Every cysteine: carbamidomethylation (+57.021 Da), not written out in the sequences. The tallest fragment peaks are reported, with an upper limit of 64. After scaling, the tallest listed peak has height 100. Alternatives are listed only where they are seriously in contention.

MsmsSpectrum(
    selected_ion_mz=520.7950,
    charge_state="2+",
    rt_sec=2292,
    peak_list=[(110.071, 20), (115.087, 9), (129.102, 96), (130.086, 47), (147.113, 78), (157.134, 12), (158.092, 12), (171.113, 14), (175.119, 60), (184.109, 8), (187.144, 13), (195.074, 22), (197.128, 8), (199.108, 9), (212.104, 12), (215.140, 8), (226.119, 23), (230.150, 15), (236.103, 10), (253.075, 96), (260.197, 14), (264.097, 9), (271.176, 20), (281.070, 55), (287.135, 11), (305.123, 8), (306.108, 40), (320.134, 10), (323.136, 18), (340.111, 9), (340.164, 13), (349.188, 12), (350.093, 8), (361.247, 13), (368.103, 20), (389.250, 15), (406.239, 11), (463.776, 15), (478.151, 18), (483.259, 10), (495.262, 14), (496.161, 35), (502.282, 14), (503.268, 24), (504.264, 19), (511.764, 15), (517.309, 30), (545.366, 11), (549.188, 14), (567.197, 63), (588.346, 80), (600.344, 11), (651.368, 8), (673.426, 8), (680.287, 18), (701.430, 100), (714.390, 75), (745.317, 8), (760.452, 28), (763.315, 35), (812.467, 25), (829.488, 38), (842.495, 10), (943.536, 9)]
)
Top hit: NPQLAQTLR - very high
PTMs: none; Error: -1.9 ppm; Intensity explained: 30%; From protein: Glutathione hydrolase proenzyme (ggt, Q1LPS0); Protein positions: 274-282; Taxon: Cupriavidus metallidurans; Precursor neutral mass: 1039.575 Da
Peak assignments:
m/z 158.09: y1-NH3
m/z 175.12: y1
m/z 184.11: a2
m/z 195.07: b2-NH3
m/z 212.10: b2
m/z 271.18: y2-NH3
m/z 323.14: b3-NH3
m/z 340.16: b3
m/z 389.25: y3
m/z 406.24: y7-H2O++
m/z 463.78: y8++
m/z 517.31: y4
m/z 588.35: y5
m/z 701.43: y6
m/z 812.47: y7-NH3
m/z 829.49: y7

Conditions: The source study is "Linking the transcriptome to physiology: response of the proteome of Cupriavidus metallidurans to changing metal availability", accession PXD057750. The sample was obtained from Cupriavidus metallidurans CH34. Proteins were digested with trypsin. The peptide ions were fragmented by HCD; the mass spectrometer was Orbitrap Exploris 480.